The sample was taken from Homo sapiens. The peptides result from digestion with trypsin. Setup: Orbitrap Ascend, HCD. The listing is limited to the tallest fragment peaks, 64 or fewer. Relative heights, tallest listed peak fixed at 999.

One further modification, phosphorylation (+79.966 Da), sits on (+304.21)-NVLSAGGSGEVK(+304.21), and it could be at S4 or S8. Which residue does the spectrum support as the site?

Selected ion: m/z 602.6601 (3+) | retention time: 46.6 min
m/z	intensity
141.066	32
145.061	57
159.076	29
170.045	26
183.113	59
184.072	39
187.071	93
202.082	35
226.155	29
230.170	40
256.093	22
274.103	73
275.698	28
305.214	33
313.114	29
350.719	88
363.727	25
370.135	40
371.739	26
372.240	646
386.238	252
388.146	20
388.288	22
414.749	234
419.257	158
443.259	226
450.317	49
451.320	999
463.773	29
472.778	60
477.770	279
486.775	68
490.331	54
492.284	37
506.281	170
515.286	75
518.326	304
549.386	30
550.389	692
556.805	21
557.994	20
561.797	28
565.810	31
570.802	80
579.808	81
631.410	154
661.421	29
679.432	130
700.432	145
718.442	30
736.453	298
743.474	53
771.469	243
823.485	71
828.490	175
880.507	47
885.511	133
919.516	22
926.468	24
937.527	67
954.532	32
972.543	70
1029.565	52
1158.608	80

Checked against y5 at 823.485, y6 at 880.507 and y7 at 937.527: S4 fits, no fit for S8. S4 is the modified position, so the peptide reads (+304.21)-NVLS(+79.97)AGGSGEVK(+304.21).

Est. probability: 0.99
Annotated peaks:
ion	m/z
y1	451.320
y2	550.389
y2++	275.698
y3	679.432
y4	736.453
y5	823.485
y6	880.507
y7	937.527
b1	419.257
b2	518.326
b3	631.410
b6	926.468
y3-H2O	661.421
y4-H2O	718.442
y7-H2O	919.516
b4-H3PO4	700.432
b5-H3PO4	771.469
b6-H3PO4	828.490
b7-H3PO4	885.511
b8-H3PO4	972.543
b9-H3PO4	1029.565
b10-H3PO4	1158.608
a2	490.331
GS internal	145.061
GE-CO internal	159.076
GGS-H2O internal	184.072
GE internal	187.071
GGS internal	202.082
SGE-H2O internal	256.093
SGE internal	274.103
whole tag	305.214